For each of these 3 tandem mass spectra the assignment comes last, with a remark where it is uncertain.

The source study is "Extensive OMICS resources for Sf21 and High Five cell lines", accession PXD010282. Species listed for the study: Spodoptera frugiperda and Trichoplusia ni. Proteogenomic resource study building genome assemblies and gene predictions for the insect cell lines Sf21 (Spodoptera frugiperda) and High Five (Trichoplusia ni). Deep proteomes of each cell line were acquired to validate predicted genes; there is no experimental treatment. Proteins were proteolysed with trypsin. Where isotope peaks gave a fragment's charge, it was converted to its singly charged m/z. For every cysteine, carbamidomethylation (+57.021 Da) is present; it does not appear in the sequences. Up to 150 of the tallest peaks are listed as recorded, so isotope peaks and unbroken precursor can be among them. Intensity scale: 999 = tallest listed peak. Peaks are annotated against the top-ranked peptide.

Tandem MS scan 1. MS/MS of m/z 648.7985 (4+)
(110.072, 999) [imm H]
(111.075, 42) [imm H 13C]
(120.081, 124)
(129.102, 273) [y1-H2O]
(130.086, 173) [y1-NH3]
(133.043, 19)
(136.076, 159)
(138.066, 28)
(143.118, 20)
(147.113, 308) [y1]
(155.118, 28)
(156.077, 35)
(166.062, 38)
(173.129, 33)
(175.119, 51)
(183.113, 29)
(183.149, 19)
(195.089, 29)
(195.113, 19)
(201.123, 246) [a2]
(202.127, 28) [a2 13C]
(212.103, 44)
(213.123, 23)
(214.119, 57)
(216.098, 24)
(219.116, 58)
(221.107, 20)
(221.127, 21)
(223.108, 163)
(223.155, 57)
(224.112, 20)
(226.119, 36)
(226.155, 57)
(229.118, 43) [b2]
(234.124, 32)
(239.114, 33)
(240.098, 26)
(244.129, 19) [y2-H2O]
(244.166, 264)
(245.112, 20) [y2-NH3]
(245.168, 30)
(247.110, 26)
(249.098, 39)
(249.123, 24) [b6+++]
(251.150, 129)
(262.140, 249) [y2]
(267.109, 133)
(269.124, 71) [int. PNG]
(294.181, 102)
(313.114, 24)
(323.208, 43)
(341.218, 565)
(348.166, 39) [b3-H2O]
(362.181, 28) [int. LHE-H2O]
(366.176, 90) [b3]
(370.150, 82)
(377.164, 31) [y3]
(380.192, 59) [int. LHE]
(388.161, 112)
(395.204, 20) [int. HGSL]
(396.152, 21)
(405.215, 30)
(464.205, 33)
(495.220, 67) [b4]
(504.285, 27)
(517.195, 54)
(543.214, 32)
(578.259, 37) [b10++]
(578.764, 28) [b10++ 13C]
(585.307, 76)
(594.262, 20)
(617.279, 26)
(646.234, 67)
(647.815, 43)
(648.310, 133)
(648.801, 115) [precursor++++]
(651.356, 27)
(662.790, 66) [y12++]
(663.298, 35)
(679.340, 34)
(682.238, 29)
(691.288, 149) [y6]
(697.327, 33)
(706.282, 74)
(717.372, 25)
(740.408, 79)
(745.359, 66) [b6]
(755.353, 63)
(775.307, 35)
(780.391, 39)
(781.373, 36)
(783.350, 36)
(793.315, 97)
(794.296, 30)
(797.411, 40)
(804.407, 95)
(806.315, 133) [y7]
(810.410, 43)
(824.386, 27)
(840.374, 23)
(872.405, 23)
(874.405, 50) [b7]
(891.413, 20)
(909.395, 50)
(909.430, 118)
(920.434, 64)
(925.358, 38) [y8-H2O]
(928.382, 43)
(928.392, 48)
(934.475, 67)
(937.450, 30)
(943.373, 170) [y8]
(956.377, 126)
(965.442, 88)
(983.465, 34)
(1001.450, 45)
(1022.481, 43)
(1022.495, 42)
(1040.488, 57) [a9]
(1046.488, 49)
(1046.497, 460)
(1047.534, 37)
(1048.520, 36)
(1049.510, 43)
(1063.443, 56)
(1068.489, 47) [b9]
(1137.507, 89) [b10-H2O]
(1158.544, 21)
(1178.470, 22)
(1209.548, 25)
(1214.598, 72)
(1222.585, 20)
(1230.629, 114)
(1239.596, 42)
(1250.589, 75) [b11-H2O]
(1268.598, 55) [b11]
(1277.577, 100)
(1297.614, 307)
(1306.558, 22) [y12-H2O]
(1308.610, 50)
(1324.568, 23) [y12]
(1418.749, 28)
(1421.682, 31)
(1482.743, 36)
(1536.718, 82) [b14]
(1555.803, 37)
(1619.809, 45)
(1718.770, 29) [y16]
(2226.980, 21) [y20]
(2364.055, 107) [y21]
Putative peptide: DLHELHEHGSLPNGLHN[+0.9840]GQEDDK
Match confidence: 0.99
Measured neutral mass: 2591.165 Da; Order taken from the database: D1-L2, L5-H6, H8-G9, P12-G14, G18-E20

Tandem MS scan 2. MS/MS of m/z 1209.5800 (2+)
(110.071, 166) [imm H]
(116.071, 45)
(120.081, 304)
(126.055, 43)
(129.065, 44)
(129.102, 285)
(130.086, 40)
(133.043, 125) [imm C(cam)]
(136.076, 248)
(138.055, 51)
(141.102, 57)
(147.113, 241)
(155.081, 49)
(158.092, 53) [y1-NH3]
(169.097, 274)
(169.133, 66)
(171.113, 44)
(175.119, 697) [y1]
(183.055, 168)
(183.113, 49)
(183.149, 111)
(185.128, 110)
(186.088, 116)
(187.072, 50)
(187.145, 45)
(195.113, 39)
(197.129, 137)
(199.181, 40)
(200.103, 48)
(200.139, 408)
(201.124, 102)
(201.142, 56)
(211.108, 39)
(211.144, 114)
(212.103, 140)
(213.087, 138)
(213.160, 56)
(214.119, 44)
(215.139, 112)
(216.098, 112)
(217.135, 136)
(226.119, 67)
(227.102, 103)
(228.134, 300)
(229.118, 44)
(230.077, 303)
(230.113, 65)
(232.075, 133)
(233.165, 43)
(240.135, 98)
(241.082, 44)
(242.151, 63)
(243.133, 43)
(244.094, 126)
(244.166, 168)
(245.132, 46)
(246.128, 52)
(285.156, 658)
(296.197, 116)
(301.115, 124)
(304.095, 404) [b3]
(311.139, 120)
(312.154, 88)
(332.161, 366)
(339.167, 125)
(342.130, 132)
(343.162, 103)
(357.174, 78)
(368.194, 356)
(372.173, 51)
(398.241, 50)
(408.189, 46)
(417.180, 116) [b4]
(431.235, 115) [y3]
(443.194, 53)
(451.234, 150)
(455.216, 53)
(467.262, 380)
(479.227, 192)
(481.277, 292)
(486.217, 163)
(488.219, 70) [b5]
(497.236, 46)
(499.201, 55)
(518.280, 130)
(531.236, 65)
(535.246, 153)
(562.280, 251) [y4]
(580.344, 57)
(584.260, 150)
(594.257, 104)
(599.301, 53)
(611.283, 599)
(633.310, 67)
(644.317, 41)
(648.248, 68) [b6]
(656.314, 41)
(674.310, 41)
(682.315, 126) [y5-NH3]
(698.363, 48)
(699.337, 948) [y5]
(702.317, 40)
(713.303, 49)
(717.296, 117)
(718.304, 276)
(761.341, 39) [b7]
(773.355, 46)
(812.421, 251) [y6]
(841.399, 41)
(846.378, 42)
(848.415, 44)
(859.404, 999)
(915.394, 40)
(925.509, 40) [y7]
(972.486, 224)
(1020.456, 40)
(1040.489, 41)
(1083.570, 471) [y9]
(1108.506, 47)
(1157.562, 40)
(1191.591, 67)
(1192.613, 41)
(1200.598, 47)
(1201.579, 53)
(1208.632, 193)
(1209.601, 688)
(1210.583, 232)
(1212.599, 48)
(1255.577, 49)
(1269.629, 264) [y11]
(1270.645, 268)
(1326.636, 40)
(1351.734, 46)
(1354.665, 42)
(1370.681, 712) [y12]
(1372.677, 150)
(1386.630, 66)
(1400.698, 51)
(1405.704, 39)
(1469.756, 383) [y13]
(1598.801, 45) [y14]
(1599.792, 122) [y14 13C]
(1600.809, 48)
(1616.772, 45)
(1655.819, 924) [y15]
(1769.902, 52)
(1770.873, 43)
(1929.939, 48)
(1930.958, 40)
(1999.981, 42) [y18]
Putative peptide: GDMIACLGEVTGESALIHMQQR at M+2
Match confidence: 0.99
Measured neutral mass: 2417.145 Da (M+2 peak); Order taken from the database: G1-M3, G12-E13, S14-A15

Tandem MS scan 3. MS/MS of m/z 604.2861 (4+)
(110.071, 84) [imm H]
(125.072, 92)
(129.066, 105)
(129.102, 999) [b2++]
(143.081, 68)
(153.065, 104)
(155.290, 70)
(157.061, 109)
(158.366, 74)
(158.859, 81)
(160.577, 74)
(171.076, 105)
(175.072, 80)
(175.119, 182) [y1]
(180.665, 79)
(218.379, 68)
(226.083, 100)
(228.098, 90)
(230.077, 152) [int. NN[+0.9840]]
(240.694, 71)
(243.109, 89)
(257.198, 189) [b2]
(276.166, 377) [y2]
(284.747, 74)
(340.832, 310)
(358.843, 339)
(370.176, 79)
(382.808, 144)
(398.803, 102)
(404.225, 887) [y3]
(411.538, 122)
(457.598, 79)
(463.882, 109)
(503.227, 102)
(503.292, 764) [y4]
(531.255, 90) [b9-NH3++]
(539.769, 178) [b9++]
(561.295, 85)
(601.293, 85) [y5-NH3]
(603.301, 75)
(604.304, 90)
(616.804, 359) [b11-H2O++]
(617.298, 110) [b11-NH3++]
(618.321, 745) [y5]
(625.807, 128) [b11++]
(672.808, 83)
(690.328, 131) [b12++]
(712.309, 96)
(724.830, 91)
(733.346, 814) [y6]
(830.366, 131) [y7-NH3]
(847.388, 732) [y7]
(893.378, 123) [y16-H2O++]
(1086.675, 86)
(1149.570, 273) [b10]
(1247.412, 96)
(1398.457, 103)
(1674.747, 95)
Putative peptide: KKPQEHTNN[+0.9840]ATESTNDDVQTR
Match confidence: 0.55
Also possible: KKPQEHTN[+0.9840]NATESTNDDVQTR (0.40)
Measured neutral mass: 2413.115 Da